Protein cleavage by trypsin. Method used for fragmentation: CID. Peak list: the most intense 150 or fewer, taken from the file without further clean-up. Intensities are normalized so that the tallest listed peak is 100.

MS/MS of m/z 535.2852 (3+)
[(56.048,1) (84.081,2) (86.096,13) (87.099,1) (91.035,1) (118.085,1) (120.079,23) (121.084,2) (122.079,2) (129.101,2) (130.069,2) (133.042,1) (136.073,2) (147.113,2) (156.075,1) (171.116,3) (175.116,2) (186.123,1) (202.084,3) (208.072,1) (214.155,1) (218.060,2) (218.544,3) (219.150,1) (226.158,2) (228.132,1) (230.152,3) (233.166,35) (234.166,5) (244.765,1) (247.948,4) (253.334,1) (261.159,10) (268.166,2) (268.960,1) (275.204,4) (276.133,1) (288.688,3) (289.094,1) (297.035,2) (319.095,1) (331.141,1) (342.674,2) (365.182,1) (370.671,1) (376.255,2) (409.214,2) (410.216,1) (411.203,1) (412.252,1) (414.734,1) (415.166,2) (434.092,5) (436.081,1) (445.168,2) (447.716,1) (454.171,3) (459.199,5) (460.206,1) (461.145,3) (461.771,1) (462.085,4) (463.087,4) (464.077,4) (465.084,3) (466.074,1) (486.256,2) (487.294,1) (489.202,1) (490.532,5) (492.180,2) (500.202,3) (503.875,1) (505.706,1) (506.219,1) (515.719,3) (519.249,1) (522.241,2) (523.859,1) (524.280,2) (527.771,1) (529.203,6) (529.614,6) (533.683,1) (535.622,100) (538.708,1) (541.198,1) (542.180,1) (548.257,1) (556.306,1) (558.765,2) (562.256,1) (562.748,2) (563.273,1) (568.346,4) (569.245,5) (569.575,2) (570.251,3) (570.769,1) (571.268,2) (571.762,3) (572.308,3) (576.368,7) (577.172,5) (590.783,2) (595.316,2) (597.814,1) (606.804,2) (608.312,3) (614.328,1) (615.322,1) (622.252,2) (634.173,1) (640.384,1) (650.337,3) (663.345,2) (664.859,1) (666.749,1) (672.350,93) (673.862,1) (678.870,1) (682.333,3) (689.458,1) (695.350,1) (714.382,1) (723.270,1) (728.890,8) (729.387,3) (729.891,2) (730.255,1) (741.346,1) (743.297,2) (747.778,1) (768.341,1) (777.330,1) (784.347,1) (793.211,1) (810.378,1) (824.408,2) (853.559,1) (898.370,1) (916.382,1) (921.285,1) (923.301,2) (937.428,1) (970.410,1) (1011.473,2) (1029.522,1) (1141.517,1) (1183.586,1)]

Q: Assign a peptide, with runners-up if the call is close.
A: FLGGSHDNSISLTKK (99%)

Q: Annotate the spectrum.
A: y1 at 147.113; y2 at 275.204; y3 at 376.255; y5 at 576.368; y5²⁺ at 288.688; y6 at 689.458; y11²⁺ at 615.322; y13²⁺ at 672.350; y14²⁺ at 728.890; b2 at 261.159; y1-H2O at 129.101; y13-H2O²⁺ at 663.345; b9-NH3 at 898.370; a2 at 233.166; parent-NH3³⁺ at 529.614; internal LGG at 228.132; internal TK at 230.152; K-NH3 immonium at 84.081; L/I immonium at 86.096; F immonium at 120.079; L/I immonium 13C at 87.099; F immonium 13C at 121.084; y14²⁺ 13C at 729.387; y14²⁺ 13C2 at 729.891